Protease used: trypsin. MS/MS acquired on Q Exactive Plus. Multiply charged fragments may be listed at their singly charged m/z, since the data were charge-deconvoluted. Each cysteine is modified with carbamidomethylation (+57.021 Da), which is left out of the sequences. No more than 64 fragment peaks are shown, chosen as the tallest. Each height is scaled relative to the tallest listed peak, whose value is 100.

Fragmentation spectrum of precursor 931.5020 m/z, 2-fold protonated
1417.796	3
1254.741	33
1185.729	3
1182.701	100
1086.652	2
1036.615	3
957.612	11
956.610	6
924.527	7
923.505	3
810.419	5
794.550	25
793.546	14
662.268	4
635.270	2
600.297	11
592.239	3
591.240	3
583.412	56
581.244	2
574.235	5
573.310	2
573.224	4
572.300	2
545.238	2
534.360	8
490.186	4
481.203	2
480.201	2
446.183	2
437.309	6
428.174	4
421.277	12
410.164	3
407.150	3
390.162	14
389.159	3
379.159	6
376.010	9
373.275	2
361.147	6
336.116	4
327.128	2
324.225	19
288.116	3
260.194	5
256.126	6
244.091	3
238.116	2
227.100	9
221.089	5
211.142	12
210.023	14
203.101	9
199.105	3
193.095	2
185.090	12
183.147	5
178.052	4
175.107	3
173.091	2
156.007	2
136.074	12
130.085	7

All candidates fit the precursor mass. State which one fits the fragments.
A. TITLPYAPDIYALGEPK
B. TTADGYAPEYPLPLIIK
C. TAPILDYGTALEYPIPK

(B)

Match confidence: 0.99
What each peak is: 260.194 is y(2), 373.275 is y(3), 583.412 is y(5), 793.546 is y(7), 956.610 is y(8), 1182.701 is y(10), 203.101 is b(2), 389.159 is b(4), 446.183 is b(5), 130.085 is y(1)-NH3, 185.090 is b(2)-H2O, 256.126 is b(3)-H2O, 428.174 is b(5)-H2O, 591.240 is b(6)-H2O, 662.268 is b(7)-H2O, 175.107 is a(2), 173.091 is TA internal, 183.147 is PL-CO internal, 193.095 is GY-CO internal, 199.105 is PE-CO internal, 211.142 is PL internal, 221.089 is GY internal, 227.100 is PE internal, 244.091 is ADG internal, 288.116 is TAD internal, 324.225 is LPL internal, 336.116 is DGY internal, 390.162 is PEY internal, 407.150 is ADGY internal, 421.277 is PLPL internal, 437.309 is LPLI internal, 534.360 is PLPLI internal, 600.297 is PEYPL internal, 136.074 is imm Y